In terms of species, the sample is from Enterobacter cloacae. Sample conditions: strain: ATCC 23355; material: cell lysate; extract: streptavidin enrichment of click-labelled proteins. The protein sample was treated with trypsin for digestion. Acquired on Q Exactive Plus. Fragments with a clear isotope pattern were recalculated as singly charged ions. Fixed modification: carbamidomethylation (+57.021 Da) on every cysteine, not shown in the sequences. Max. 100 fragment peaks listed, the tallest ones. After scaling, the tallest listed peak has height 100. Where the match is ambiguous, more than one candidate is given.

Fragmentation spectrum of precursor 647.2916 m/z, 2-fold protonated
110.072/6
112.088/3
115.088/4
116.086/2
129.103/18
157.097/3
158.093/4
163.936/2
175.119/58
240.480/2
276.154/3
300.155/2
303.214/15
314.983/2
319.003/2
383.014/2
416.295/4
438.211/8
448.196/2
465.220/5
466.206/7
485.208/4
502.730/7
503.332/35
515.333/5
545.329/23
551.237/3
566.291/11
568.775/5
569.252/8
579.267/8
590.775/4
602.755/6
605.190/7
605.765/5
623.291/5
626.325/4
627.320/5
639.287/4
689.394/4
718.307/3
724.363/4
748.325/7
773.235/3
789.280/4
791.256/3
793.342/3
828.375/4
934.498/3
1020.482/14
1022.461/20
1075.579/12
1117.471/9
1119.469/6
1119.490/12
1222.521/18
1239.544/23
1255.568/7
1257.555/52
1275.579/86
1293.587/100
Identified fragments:
- y1, 175.12
- y2, 303.21
- y3, 416.30
- y4, 503.33
- y6, 689.39
- y7, 828.38
- y9, 1022.46
- y10^2+, 569.25
- b2, 157.10
- b5, 466.21
- b6, 605.19
- b8, 791.26
- b11, 1119.47
- y1-17, 158.09
- y9-18^2+, 502.73
- b5-18, 448.20
- b11-18^2+, 551.24
- a2, 129.10
- a5, 438.21
- parent, 1293.59
- Imm-H, 110.07
- Imm-R-17, 112.09
Peptide: GVDGHDADSIKR with an aluminium ion in place of three protons (+23.958 Da); the site is not settled
Reliability: 0.90
Alternative assignments: none in contention
Neutral mass: 1292.569 Da